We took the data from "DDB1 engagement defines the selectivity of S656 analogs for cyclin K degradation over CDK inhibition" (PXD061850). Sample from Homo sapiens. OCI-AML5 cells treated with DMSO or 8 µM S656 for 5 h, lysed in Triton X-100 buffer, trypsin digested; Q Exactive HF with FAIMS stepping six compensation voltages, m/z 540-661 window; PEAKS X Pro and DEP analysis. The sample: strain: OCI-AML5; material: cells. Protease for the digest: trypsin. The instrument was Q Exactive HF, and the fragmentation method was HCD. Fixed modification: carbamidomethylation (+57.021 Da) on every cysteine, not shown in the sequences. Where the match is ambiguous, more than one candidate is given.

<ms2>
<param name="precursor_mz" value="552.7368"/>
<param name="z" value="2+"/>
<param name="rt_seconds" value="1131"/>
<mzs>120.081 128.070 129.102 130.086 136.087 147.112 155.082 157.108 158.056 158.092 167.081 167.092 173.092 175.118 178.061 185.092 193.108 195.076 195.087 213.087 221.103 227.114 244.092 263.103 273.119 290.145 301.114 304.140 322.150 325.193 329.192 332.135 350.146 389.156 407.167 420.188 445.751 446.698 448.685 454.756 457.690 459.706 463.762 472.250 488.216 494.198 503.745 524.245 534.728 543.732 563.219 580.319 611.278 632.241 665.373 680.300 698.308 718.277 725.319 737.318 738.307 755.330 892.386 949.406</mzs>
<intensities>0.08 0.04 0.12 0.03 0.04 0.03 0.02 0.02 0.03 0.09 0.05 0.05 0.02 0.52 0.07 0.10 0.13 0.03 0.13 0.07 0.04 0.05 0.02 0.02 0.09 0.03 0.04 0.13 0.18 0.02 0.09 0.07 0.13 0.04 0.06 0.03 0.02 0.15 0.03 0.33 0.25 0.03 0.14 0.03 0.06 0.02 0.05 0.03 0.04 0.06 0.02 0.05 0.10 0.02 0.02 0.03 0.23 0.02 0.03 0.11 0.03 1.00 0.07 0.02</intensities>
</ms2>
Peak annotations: 175.118 (y1 +R); 290.145 (y2 +D); 524.245 (y4 +SF); 611.278 (y5 +S); 698.308 (y6 +S); 755.330 (y7 +G); 892.386 (y8 +H); 446.698 (y8²⁺); 949.406 (y9 +G); 213.087 (b2 +[+26.0157]-EG); 350.146 (b3 +H); 407.167 (b4 +G); 494.198 (b5 +S); 157.108 (y1-H2O); 158.092 (y1-NH3); 273.119 (y2-NH3); 420.188 (y3-NH3); 680.300 (y6-H2O); 737.318 (y7-H2O); 738.307 (y7-NH3); 195.076 (b2-H2O); 332.135 (b3-H2O); 389.156 (b4-H2O); 563.219 (b6-H2O); 128.070 (a1); 185.092 (a2); 322.150 (a3); 543.732 (prec-H2O²⁺); 167.092 (int. GH-CO); 195.087 (int. GH); 263.103 (int. FD); 120.081 (F immonium)
What it could be: {"[+26.0157]-EGHGSSSFDR": 0.85}
Error: -3.8 ppm
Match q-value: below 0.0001
Protein's organism: Homo sapiens
Neutral mass: 1103.459 Da
Residues whose order the peaks leave open: S7-F8